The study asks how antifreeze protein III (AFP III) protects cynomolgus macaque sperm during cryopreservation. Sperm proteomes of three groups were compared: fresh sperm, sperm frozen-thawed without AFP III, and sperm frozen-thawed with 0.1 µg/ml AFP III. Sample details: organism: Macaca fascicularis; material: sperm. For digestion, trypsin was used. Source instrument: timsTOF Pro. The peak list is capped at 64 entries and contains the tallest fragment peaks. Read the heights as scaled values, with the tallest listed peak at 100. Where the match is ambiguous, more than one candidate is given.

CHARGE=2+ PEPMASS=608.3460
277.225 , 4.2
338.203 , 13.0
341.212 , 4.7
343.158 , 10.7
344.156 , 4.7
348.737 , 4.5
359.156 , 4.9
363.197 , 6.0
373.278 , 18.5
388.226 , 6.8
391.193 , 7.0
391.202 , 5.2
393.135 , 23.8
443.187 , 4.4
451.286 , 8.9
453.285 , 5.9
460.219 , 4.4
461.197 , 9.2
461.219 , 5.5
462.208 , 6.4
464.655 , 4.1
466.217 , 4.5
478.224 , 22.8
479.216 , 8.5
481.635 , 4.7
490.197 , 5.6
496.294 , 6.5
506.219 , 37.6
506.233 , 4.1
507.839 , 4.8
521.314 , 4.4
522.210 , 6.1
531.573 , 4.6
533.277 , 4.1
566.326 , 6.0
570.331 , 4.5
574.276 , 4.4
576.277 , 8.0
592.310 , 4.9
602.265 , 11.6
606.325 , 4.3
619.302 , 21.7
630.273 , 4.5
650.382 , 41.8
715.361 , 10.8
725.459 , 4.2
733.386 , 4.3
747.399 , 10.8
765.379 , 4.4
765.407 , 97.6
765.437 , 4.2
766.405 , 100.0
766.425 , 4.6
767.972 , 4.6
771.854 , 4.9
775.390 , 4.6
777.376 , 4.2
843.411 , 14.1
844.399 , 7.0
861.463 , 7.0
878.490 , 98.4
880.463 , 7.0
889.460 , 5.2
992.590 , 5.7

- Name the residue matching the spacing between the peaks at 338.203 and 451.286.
  Measured gap 113.083 versus residue mass 113.084: a match to leucine or isoleucine (L/I).

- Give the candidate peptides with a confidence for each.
  (-17.03)-QLILDNYILK
Match probability: 0.99

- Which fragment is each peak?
  - y3, 373.278
- y5, 650.382
- y6, 765.407
- y7, 878.490
- y8(2+), 496.294
- b3, 338.203
- b4, 451.286
- b7, 843.411
- y6-18, 747.399
- y7-17, 861.463
- internal LDN, 343.158
- internal NYI, 391.193
- internal DNY, 393.135
- internal LDNY, 506.219

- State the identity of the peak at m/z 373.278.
  Identity of m/z 373.278: y3 - the last 3 residues (ILK), charge 1+.

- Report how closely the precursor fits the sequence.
  m/z calculated: 608.3528. Resulting error: -11.2 ppm.

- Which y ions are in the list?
  y3, y5, y6, y7 and y8.

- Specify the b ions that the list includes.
  b3, b4 and b7.